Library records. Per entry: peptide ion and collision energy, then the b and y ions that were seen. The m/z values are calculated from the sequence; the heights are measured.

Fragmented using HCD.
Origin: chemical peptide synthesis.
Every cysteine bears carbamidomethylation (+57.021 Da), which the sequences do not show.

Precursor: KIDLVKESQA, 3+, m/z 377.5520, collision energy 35
- 242.186=17.1 b2
- 357.213=100.0 b3
- 413.755=14.3 b7²⁺
- 457.271=40.0 b8²⁺
- 470.297=85.7 b4
- 562.283=11.4 y5
- 569.366=48.6 b5
- 697.461=5.7 b6

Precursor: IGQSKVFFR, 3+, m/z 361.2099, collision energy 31
- 171.113=7.0 b2
- 175.119=37.0 y1
- 322.187=22.0 y2
- 348.713=7.0 y5²⁺
- 392.229=16.0 y6²⁺
- 456.259=3.0 y7²⁺
- 469.256=90.0 y3
- 484.769=75.0 y8²⁺
- 568.324=100.0 y4
- 696.419=36.0 y5
- 783.451=89.0 y6

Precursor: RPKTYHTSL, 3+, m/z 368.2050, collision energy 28
- 110.071=35.0 imm H
- 132.102=58.0 y1
- 219.134=38.0 y2
- 254.161=50.0 b2
- 382.256=29.0 b3
- 392.217=100.0 b6²⁺
- 425.227=8.0 y7²⁺
- 442.741=42.0 b7²⁺
- 457.241=6.0 y4
- 486.257=70.0 b8²⁺
- 620.304=7.0 y5
- 783.426=8.0 b6

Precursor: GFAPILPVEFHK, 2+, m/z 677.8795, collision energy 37
- 147.113=4.0 y1
- 205.097=58.0 b2
- 276.134=10.0 b3
- 284.172=31.0 y2
- 373.187=5.0 b4
- 378.706=8.0 y6²⁺
- 431.240=20.0 y3
- 435.248=3.0 y7²⁺
- 486.271=3.0 b5
- 540.316=3.0 y9²⁺
- 560.283=14.0 y4
- 659.351=5.0 y5
- 756.404=100.0 y6
- 869.488=38.0 y7
- 982.572=9.0 y8
- 1079.625=17.0 y9
- 1150.662=1.0 y10

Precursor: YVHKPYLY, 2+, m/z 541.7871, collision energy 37
- 182.081=100.0 y1
- 263.139=22.0 b2
- 295.165=45.0 y2
- 313.176=3.0 b5²⁺
- 394.708=9.0 b6²⁺
- 400.198=90.0 b3
- 410.721=41.0 y6²⁺
- 451.250=6.0 b7²⁺
- 458.229=5.0 y3
- 460.255=9.0 y7²⁺
- 528.293=31.0 b4
- 555.281=58.0 y4
- 625.346=13.0 b5
- 683.376=30.0 y5
- 788.409=15.0 b6
- 820.435=18.0 y6
- 901.493=3.0 b7
- 919.504=2.0 y7

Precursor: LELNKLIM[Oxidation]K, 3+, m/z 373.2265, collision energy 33
- 147.113=75.0 y1
- 243.134=53.0 b2
- 294.148=100.0 y2
- 324.709=8.0 y5²⁺
- 356.224=32.0 b6²⁺
- 381.731=23.0 y6²⁺
- 407.232=58.0 y3
- 438.273=9.0 y7²⁺
- 502.794=7.0 y8²⁺
- 520.316=47.0 y4
- 598.356=18.0 b5
- 648.411=55.0 y5
- 711.440=8.0 b6
- 762.454=31.0 y6

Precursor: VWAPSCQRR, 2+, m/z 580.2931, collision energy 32
- 175.119=43.0 y1
- 286.155=100.0 b2
- 331.220=3.0 y2
- 357.192=20.0 b3
- 402.201=85.0 y6²⁺
- 437.719=66.0 y7²⁺
- 530.759=59.0 y8²⁺
- 701.308=4.0 b6
- 706.341=3.0 y5
- 803.394=35.0 y6
- 874.431=24.0 y7
- 985.467=11.0 b8
- 1060.510=2.0 y8

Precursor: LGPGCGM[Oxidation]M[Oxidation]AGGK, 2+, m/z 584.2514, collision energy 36
- 147.113=12.3 y1
- 171.113=9.2 b2
- 204.134=15.4 y2
- 261.156=29.2 y3
- 325.187=3.1 b4
- 332.193=18.5 y4
- 422.162=6.2 y8²⁺
- 450.672=3.1 y9²⁺
- 479.228=10.8 y5
- 499.199=100.0 y10²⁺
- 527.709=32.3 y11²⁺
- 626.264=6.2 y6
- 683.285=30.8 y7
- 843.316=18.5 y8
- 900.337=52.3 y9
- 997.390=7.7 y10
- 1054.411=4.6 y11

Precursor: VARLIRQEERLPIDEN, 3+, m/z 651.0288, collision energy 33
- 133.061=100.0 y1
- 171.113=9.1 b2
- 327.214=18.2 b3
- 355.245=63.7 b6²⁺
- 377.130=9.1 y3
- 419.275=18.2 b7²⁺
- 483.796=63.7 b8²⁺
- 548.317=27.3 b9²⁺
- 587.267=36.4 y5
- 626.368=54.6 b10²⁺
- 682.910=18.2 b11²⁺
- 756.394=9.1 y12²⁺
- 812.936=45.4 y13²⁺
- 845.492=18.2 b14²⁺
- 856.452=18.2 y7
- 985.495=27.3 y8
- 1242.596=18.2 y10